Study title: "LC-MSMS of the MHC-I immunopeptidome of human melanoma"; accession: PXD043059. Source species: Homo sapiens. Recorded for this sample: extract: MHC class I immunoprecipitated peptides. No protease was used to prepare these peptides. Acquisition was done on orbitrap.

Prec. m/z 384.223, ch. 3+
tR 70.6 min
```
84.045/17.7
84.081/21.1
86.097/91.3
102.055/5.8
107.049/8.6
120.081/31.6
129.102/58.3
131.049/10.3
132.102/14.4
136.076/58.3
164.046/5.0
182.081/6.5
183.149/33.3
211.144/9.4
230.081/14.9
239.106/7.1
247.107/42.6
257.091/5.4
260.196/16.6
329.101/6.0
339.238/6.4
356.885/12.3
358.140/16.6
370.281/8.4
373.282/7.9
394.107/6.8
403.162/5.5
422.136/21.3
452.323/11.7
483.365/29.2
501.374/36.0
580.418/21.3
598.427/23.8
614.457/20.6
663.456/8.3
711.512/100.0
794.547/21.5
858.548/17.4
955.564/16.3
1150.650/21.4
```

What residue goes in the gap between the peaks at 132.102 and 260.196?
Gap of 128.094 observed, consistent with residue mass 128.095 for lysine (K).

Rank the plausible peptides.
EYM[+15.9949]PIKLKI
Conf.: high, 99%

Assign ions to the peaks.
84.045 immonium E-H2O
84.081 immonium K-NH3
86.097 immonium L/I
102.055 a1
132.102 y1
136.076 immonium Y
183.149 int(PI-CO)
211.144 int(PI)
260.196 y2
339.238 int(PIK)
370.281 int(KLK)
373.282 y3
422.136 b3-H2O
452.323 int(PIKL)
483.365 y4-H2O
501.374 y4
580.418 int(PIKLK)
614.457 y5
711.512 y6
794.547 y7-CH4SO
858.548 y7
955.564 b8-CH4SO
1150.650 parent

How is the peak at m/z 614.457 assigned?
The ion observed at m/z 614.457 is y5. It represents the last 5 residues (IKLKI), charge 1+.

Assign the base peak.
It is y6 at m/z 711.512: the last 6 residues (PIKLKI), charge 1+.

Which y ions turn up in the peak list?
y1, y2, y3, y4, y5, y6 and y7.